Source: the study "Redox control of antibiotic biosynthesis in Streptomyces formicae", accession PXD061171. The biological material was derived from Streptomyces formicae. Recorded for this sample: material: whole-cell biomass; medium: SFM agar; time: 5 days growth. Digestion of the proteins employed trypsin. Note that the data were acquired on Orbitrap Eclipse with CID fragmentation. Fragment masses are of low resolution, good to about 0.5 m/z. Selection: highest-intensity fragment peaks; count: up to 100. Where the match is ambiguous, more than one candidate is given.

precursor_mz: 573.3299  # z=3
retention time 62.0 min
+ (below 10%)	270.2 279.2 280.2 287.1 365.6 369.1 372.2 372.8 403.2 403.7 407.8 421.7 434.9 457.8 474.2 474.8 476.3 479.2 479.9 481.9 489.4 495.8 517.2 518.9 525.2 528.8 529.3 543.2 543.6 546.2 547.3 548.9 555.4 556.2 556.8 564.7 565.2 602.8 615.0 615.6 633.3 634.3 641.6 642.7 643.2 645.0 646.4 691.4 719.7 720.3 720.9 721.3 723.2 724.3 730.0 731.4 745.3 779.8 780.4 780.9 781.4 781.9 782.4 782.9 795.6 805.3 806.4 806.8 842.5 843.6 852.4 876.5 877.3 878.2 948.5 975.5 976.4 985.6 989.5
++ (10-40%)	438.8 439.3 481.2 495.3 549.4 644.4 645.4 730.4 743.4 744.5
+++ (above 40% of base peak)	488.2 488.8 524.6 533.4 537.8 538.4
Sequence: (+304.21)-AVASGDAVVAPSLTR
Assignment confidence: 90%
Explained intensity: 28%
From protein: Putative two-component system response regulator (KY5_3847, A0A291QBN3)
Residues: 117-131
Measured neutral mass: 1716.968 Da
Fragment ions:
b8 2+ 488.8
b9 2+ 537.8
y7 743.4
y6 644.4
b7 2+ 438.8
b7 876.5
b7 13C 877.3
b3 546.2
y8 842.5
b8 975.5
b4 633.3
y4 476.3
b8 13C 976.4